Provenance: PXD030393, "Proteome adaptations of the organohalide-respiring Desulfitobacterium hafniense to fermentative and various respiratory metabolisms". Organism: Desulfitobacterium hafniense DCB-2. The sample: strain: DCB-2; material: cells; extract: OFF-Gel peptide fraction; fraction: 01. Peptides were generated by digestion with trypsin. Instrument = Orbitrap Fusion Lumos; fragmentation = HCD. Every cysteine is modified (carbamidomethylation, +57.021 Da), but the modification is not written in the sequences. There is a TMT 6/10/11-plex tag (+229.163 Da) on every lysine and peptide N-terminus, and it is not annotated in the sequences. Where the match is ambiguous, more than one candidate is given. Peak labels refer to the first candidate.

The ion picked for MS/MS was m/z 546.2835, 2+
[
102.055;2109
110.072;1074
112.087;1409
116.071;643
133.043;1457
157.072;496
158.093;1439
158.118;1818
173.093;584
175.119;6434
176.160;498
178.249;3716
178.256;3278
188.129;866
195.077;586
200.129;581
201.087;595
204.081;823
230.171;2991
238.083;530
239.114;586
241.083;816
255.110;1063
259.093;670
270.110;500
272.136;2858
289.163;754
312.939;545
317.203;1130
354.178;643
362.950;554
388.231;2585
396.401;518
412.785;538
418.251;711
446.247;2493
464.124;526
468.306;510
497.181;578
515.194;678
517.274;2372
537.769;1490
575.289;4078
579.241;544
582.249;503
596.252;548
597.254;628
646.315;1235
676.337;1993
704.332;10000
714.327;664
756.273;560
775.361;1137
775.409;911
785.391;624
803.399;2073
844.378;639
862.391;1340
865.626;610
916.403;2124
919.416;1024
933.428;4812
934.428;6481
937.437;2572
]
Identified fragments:
175.12	y1 +R
289.16	y2 +N
388.23	y3 +V
517.27	y4 +E
646.32	y5 +E
775.36	y6 +E
317.20	b1 +S
446.25	b2 +E
575.29	b3 +E
704.33	b4 +E
803.40	b5 +V
158.09	y1-NH3
272.14	y2-NH3
785.39	b5-H2O
418.25	a2
676.34	a4
775.41	a5
537.77	p-NH3^2
241.08	int(EE-H2O)
259.09	int(EE)
102.06	immonium E
112.09	immonium R-NH3
230.17	intact tag
Candidate: SEEEVNR
Confidence: near certain
PTMs: only the fixed ones; Chemical formula: C41[13C]4H75N12[15N]O18; Calculated monoisotopic mass: 1090.5458 Da; Error: +6.1 ppm; Matched intensity: 52%; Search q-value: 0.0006; Taxon: Desulfitobacterium hafniense